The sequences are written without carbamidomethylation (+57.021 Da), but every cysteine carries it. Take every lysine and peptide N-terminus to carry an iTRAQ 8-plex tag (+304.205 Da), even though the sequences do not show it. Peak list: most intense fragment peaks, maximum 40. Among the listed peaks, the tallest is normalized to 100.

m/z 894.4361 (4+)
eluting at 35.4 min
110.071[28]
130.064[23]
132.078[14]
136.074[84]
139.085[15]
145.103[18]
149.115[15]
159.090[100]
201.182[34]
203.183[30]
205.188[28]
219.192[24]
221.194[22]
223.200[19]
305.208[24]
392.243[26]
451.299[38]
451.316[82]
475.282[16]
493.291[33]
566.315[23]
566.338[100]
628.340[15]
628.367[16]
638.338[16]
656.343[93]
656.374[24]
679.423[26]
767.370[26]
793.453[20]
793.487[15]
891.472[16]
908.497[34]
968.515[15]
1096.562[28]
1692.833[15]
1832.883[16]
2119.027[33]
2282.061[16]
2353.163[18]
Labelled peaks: y1 +K = 451.316, y2 +D = 566.338, y3 +L = 679.423, y4 +N = 793.487, y5 +D = 908.497, b1 +S = 392.243, b2 +T = 493.291, b3 +Y = 656.343, b7 = 968.515, b8 +Q = 1096.562, b12++ = 767.370, b14 +WL = 1832.883, b17 +GDN = 2119.027, b18 +Y = 2282.061, y5-NH3 = 891.472, b2-H2O = 475.282, b3-H2O = 638.338, a3 = 628.367, immonium H = 110.071, immonium Y = 136.074, immonium W = 159.090
Likeliest peptide: STYPTGGQWGGHWLGDNYAQWDNLDK
Estimated confidence: 0.99
Chemical formula: C148[13C]14H228N42[15N]2O48
Mass error: -0.3 ppm
Explained intensity: 66%
Bond coverage: 14 of 25
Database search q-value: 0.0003
Organism: Felis catus

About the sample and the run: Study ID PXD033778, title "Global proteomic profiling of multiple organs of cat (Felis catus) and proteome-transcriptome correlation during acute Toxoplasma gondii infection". Material from Felis catus was analysed. Recorded for this sample: time: 7 days post-infection. The protease here was trypsin. Spectrometer: TripleTOF 5600.